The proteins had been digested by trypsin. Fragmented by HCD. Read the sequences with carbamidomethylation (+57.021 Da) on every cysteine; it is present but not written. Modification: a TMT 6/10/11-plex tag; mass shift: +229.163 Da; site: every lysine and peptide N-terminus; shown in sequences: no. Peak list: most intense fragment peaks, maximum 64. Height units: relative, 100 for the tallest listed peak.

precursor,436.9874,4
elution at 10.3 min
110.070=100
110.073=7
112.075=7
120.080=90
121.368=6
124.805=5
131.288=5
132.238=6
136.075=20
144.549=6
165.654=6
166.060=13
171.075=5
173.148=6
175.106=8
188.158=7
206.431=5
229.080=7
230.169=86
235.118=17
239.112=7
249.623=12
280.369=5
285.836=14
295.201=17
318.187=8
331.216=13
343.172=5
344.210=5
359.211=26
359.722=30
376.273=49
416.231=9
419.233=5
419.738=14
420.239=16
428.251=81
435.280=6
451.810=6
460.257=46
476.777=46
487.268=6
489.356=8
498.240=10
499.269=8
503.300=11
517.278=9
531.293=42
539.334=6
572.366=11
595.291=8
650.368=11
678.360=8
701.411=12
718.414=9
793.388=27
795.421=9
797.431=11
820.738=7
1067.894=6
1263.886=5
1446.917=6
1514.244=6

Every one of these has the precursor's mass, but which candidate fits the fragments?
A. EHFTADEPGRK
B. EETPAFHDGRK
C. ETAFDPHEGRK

C fits best.

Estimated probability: 0.99
Explained peaks:
110.070  imm H
120.080  imm F
230.169  tag ion
428.251  y5²⁺
376.273  y1
460.257  b2
476.777  y6²⁺
531.293  b3
359.722  y4²⁺
793.388  b5
359.211  b1
235.118  internal PH
295.201  y3²⁺
419.738  y5-NH3²⁺
285.836  y5³⁺
331.216  a1
701.411  y4-NH3
503.300  a3
650.368  a4
572.366  y3-NH3
318.187  y6³⁺
678.360  b4
343.172  internal EGR